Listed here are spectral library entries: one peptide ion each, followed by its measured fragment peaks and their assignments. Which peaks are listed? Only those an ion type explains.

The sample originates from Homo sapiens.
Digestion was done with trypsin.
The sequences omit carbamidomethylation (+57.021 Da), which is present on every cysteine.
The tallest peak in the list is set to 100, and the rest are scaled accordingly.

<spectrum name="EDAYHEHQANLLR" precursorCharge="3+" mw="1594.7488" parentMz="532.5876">
<productMz>401.289 496.690 515.329 526.583 550.782 559.296 586.366 676.343 714.429 727.271 851.475</productMz>
<intensity>22 18 57 39 25 49 100 13 31 28 21</intensity>
<ann>"y3" "b8-H2O 2+" "y4" "parent-H2O 3+" "y9-NH3 2+" "y9 2+" "y5" "y11 2+" "y6" "b6-H2O" "y7"</ann>
</spectrum>
Confidence: 99%